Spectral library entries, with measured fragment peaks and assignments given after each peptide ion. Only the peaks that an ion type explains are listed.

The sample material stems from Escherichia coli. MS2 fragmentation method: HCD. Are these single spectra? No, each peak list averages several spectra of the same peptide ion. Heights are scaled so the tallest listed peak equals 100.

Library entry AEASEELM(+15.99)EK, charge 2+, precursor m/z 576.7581
102.055 21 imm(E)
129.102 19 y1-H2O
130.086 6 y1-NH3
147.113 16 y1
173.092 100 a2
201.087 93 b2
272.124 12 b3
423.189 17 y3
536.274 16 y4
544.761 11 precursor-CH4SO²⁺
665.317 13 y5
794.360 22 y6
817.396 17 y7-CH4SO
881.393 26 y7
888.427 32 y8-CH4SO
952.425 48 y8
Chance of being right: 99%

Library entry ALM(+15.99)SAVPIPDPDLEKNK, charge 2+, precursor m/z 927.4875
129.102 17 y1-H2O
147.112 10 y1
185.128 7 b2
235.074 11 M(+15.99)S internal
306.111 10 M(+15.99)SA internal
332.163 17 b3
389.248 7 y3
401.184 10 b4-H2O
405.178 8 M(+15.99)SAV internal
419.194 8 b4
426.233 7 b5-CH4SO
462.235 14 a5
472.222 48 b5-H2O
490.229 34 b5
525.303 14 b6-CH4SO
561.303 9 a6
571.291 14 b6-H2O
583.302 7 PDLEK internal
589.302 21 b6
631.375 10 y5
667.291 7 PDPDLE internal
843.458 71 y7
918.476 13 precursor-H2O²⁺
1055.537 44 y9
1248.631 7 y11-NH3
1265.674 100 y11
1364.738 12 y12
1365.724 8 y12 13C
Chance of being right: 99%

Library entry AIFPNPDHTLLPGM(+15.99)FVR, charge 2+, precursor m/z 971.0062
157.133 31 a2
175.119 77 y1
185.128 56 b2
332.197 18 b3
359.171 24 FPN internal
424.183 19 PNPD internal
658.368 82 y6-CH4SO
667.866 22 y12-CH4SO²⁺
690.860 16 y12-H2O²⁺
699.863 39 y12²⁺
722.366 84 y6
771.449 27 y7-CH4SO
773.415 79 y14-CH4SO²⁺
796.401 9 y14-H2O²⁺
805.414 100 y14²⁺
835.449 29 y7
846.947 47 y15-CH4SO²⁺
878.949 48 y15²⁺
939.006 89 precursor-CH4SO²⁺
948.529 24 y8
961.998 18 precursor-H2O²⁺
962.494 31 precursor-NH3²⁺
1049.578 29 y9
1106.568 22 b10
1186.633 26 y10
1219.640 35 b11
1334.725 41 y12-CH4SO
1398.719 36 y12
1545.816 40 y14-CH4SO
Chance of being right: 99%